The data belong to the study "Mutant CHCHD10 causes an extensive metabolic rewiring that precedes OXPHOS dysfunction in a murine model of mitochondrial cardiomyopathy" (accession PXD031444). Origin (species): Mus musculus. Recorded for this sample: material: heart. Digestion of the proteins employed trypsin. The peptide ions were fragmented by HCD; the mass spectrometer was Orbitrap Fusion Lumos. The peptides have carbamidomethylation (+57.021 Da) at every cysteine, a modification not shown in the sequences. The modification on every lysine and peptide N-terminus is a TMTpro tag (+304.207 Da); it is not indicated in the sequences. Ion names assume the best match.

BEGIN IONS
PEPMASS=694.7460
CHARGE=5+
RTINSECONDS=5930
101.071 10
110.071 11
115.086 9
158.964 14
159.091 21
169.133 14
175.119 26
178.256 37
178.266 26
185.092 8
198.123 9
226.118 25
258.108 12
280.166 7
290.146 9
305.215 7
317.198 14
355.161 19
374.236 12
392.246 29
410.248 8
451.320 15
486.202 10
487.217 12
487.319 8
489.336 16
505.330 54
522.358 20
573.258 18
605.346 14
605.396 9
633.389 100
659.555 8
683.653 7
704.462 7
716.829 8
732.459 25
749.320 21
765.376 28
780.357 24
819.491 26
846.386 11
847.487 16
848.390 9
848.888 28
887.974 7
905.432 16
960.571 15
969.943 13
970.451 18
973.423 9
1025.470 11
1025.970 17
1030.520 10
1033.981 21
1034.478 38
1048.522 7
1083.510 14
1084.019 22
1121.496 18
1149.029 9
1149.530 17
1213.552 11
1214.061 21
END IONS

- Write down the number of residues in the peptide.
  26 residues long.

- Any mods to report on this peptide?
  No, nothing to report.

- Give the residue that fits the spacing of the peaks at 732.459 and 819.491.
  The interval measures 87.032 and matches serine (S), residue mass 87.032.

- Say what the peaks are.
  175.12 = y(1) +R, 573.26 = y(4) +TCH, 973.42 = y(7) +RED, 487.22 = y(7)++, 780.36 = y(12)++, 848.89 = y(13)++ +H, 905.43 = y(14)++ +I, 969.94 = y(15)++ +E, 1033.98 = y(16)++ +Q, 1083.51 = y(17)++ +V, 1149.03 = y(18)++ +M, 1213.55 = y(19)++ +E, 392.25 = b(1) +S, 505.33 = b(2) +L, 633.39 = b(3) +Q, 732.46 = b(4) +V, 819.49 = b(5) +S, 1025.47 = y(16)-NH3++, 487.32 = b(2)-H2O, 605.40 = a(3), 704.46 = a(4), 185.09 = int(SP), 198.12 = int(PQ-CO), 226.12 = int(PQ), 258.11 = int(QE), 355.16 = int(PQE), 486.20 = int(PQEM), 101.07 = imm(Q), 110.07 = imm(H), 305.22 = tag ion, 970.45 = y(15)++ isotope, 1025.97 = y(16)-NH3++ isotope, 1034.48 = y(16)++ isotope, 1084.02 = y(17)++ isotope, 1149.53 = y(18)++ isotope, 1214.06 = y(19)++ isotope

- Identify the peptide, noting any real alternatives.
    SLQVSPQEMVQEIHQVLMDREDTCHR (secure)

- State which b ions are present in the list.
  b1, b2, b3, b4 and b5.

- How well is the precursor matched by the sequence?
  m/z (calc) = 694.7447; error = +1.8 ppm.

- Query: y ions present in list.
  y1, y4, y7, y12, y13, y14, y15, y16, y17, y18 and y19.